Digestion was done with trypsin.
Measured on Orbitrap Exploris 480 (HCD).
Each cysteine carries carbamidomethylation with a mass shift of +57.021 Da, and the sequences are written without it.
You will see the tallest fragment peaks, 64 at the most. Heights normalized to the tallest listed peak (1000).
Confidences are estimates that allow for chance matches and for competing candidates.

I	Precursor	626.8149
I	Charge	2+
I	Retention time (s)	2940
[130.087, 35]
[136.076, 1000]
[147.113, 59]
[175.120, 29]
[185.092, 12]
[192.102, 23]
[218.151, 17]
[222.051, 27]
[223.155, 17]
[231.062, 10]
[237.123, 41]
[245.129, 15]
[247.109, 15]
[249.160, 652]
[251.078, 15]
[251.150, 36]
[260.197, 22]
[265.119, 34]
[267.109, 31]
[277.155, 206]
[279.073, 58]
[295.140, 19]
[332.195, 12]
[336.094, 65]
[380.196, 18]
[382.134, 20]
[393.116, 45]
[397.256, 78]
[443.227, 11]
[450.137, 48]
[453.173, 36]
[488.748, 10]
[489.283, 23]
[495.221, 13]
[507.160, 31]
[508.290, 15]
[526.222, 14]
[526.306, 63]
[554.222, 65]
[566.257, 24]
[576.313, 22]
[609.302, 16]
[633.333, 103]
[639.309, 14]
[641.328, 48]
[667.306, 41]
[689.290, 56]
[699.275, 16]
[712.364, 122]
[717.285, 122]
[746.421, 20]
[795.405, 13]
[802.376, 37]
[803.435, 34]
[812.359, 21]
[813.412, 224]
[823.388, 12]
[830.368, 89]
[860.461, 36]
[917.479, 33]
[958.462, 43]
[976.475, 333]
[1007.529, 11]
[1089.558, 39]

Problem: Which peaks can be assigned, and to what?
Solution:
147.113  y1
260.197  y2
397.256  y3
641.328  y5
712.364  y6
813.412  y7
976.475  y8
1089.558  y9
277.155  b2
130.087  y1-17
508.290  y4-18
795.405  y7-18
958.462  y8-18
249.160  a2
223.155  HI-28 internal
237.123  YT-28 internal
247.109  YT-18 internal
251.150  HI internal
265.119  YT internal
267.109  EH internal
380.196  EHI internal
382.134  DEH internal
453.173  ADEH internal
495.221  DEHI internal
136.076  imm. Y

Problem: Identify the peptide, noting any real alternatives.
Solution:
  YLYTADEHIK 0.99

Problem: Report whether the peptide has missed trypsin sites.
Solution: Missed cleavages: none.